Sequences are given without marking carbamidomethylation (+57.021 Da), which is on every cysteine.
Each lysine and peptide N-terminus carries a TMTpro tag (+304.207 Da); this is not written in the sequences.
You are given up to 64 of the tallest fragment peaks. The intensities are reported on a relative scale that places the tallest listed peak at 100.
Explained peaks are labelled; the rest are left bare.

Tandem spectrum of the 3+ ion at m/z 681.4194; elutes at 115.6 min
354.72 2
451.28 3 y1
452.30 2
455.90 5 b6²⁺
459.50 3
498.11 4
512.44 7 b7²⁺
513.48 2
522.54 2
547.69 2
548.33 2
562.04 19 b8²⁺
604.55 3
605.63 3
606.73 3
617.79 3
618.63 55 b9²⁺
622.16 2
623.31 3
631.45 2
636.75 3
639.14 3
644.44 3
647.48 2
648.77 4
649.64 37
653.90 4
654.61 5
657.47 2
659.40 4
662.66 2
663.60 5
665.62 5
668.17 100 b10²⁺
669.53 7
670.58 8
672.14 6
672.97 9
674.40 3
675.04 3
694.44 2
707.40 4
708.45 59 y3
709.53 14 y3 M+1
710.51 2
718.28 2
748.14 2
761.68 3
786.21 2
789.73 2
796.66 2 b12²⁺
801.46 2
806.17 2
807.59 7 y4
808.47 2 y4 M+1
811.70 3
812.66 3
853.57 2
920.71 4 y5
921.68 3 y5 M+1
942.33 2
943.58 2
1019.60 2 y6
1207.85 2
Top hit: VAQIHGIVLVPCK
Estimated confidence: 99%
Modified residues: only the fixed ones
Theoretical neutral mass: 2041.2367 Da
Mass error: -0.2 ppm
Matched intensity: 60%
Cleavages seen: 6 of 12
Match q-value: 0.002
Protein: Ankyrin repeat domain-containing protein 27 (ANKRD27, Q96NW4)
Protein's organism: Homo sapiens
Neutral mass: 2041.236 Da
Order taken from the database: V1-G6, P11-C12

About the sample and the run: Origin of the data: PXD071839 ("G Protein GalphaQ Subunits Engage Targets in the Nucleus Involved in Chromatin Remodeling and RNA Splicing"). The material is from Homo sapiens. Recorded for this sample: strain: HEK293A; material: cells; extract: streptavidin pulldown of biotinylated proteins; multiplexed conditions: Galphaq(Q209L)-TurboID, Galphaq(wild type)-TurboID, TurboID-CaaX control. Proteins were digested with trypsin. Fragmentation by CID; spectra measured on Orbitrap Fusion. Fragment masses are of low resolution, good to about 0.5 m/z.